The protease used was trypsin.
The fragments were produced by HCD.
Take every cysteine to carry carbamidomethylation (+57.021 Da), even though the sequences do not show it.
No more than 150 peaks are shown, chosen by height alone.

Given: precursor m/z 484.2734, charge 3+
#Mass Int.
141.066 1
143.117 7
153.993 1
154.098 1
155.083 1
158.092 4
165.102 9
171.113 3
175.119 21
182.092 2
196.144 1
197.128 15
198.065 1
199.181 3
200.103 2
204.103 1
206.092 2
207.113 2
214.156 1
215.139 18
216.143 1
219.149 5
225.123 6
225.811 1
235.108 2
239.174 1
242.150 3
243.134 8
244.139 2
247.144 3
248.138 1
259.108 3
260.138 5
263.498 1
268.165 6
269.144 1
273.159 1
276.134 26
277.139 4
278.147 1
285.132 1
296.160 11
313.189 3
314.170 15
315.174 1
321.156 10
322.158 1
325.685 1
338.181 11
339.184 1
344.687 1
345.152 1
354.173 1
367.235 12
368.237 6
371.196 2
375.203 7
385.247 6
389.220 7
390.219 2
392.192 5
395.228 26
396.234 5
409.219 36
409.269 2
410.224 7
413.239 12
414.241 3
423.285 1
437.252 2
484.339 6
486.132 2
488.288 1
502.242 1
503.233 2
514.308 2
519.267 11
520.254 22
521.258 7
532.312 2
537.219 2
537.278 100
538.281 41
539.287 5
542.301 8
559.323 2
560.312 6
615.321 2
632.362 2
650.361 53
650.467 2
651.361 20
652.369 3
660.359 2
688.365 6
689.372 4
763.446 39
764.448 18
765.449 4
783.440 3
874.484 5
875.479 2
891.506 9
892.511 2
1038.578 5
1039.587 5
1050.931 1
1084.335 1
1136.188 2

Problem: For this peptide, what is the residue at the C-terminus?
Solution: Residue: arginine (R).

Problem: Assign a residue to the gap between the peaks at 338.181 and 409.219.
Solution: For a gap of 71.038, the match is alanine (A), with residue mass 71.037.

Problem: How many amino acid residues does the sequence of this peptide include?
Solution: Peptide length = 12 residues.

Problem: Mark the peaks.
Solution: 143.117 internal AV-CO, 158.092 y1-NH3, 171.113 internal AV, 175.119 y1, 200.103 internal QA, 207.113 internal AY-CO, 214.156 internal QL-CO, 215.139 a2, 216.143 a2 isotope, 219.149 internal VF-CO, 225.123 b2-H2O, 235.108 internal AY, 242.150 internal QL, 243.134 b2, 244.139 b2 isotope, 247.144 internal VF, 248.138 internal FQ-CO, 269.144 y4(2+), 276.134 internal FQ, 277.139 internal FQ isotope, 296.160 b3-H2O, 313.189 internal IQA, 314.170 b3, 315.174 b3 isotope, 321.156 y2-NH3, 322.158 y2-NH3 isotope, 325.685 y5(2+), 338.181 y2, 339.184 y2 isotope, 375.203 internal VFQ, 385.247 a4, 389.220 internal FQL, 392.192 y3-NH3, 395.228 b4-H2O, 396.234 b4-H2O isotope, 409.219 y3, 410.224 y3 isotope, 413.239 b4, 414.241 b4 isotope, 488.288 internal VFQL, 519.267 y4-H2O, 520.254 y4-NH3, 521.258 y4-NH3 isotope, 532.312 a5, 537.278 y4, 538.281 y4 isotope, 539.287 y4 2nd isotope, 542.301 b5-H2O, 560.312 b5, 650.361 y5, 651.361 y5 isotope, 652.369 y5 2nd isotope, 688.365 b6, 689.372 b6 isotope, 763.446 y6, 764.448 y6 isotope, 765.449 y6 2nd isotope, 783.440 b7-H2O, 874.484 y7-NH3, 875.479 y7-NH3 isotope, 891.506 y7, 892.511 y7 isotope, 1038.578 y8, 1039.587 y8 isotope

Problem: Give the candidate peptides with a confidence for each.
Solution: {"ELAVFQLIQAYR": "99%"}